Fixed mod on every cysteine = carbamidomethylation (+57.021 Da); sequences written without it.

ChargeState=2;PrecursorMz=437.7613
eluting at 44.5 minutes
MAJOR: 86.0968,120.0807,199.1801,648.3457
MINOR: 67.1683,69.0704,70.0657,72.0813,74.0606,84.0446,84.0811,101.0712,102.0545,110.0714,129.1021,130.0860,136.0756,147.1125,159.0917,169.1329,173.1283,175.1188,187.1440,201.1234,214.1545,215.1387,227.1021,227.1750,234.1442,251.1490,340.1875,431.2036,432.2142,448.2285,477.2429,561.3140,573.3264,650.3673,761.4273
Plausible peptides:
1. LISIWSR (0.99)
Modifications: none
Formula: C41H67N11O10
Calculated mass: 873.5072 Da
Error: +0.9 ppm
Bond coverage: 5 of 6
Protein match: Small subunit processome component 20 homolog (UTP20, O75691)
Residues: 1205-1211
Species: Homo sapiens
Order not fixed by the main ion series: W5-S6
Peak labels: 86.0968: immonium L/I; 159.0917: immonium W; 173.1283: IS-CO internal; 175.1188: y1; 199.1801: a2; 201.1234: IS internal; 227.1750: b2; 431.2036: y3-NH3; 448.2285: y3; 561.3140: y4; 648.3457: y5; 761.4273: y6

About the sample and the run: Origin (species): Homo sapiens. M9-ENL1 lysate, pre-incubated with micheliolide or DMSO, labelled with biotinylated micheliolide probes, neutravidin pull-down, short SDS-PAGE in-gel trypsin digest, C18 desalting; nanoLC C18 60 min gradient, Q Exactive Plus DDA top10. The sample: strain: M9-ENL1; material: cell lysate; extract: neutravidin pull-down with biotinylated micheliolide probe. Digested with trypsin. Acquisition details: instrument Q Exactive Plus, fragmentation HCD.